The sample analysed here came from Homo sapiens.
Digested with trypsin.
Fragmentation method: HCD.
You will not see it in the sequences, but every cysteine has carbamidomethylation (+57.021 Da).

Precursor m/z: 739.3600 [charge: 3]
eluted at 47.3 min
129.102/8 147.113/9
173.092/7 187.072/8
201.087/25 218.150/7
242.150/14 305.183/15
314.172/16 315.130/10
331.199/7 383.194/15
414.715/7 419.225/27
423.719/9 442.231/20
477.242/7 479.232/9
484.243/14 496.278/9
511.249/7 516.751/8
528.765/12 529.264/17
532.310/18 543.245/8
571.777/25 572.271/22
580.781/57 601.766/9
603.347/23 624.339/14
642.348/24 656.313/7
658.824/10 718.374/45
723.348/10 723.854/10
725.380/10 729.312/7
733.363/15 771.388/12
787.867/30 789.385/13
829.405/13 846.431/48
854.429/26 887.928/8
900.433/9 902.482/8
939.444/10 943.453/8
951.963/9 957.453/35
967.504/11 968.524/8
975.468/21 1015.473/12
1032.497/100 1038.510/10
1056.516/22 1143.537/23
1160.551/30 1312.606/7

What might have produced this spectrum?
AELQSIEEGVQGQ(deam)QDALNSAK [0.98]

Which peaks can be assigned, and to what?
y1 = 147.113; y2 = 218.150; y3 = 305.183; y4 = 419.225; y5 = 532.310; y6 = 603.347; y7 = 718.374; y8 = 846.431; y8++ = 423.719; y9 = 975.468; y10 = 1032.497; y10++ = 516.751; y11 = 1160.551; y11++ = 580.781; y13++ = 658.824; y14++ = 723.348; y15++ = 787.867; y17++ = 887.928; y18++ = 951.963; b2 = 201.087; b3 = 314.172; b4 = 442.231; b5 = 529.264; b6 = 642.348; b7 = 771.388; b8 = 900.433; b9 = 957.453; b10 = 1056.516; y1-H2O = 129.102; y8-NH3 = 829.405; y8-H2O++ = 414.715; y9-H2O++ = 479.232; y10-NH3 = 1015.473; y11-NH3 = 1143.537; y11-H2O++ = 571.777; y11-NH3++ = 572.271; y18-NH3++ = 943.453; b5-H2O = 511.249; b6-H2O = 624.339; b9-H2O = 939.444; b10-H2O = 1038.510; a2 = 173.092; precursor-H2O+++ = 733.363; internal-EG = 187.072; internal-LQ = 242.150; internal-QGQ(deam) = 315.130; y14++ M+1 = 723.854

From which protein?
Conserved oligomeric Golgi complex subunit 1 (COG1, Q8WTW3), residues 587 to 607.

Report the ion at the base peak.
Peak m/z 1032.497 -> y10: the last 10 residues (GQQDALNSAK), charge 1+.

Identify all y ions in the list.
y1, y2, y3, y4, y5, y6, y7, y8, y9, y10, y11, y13, y14, y15, y17 and y18.

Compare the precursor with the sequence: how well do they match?
Calculation gives m/z 739.3608, hence an error of -1.0 ppm.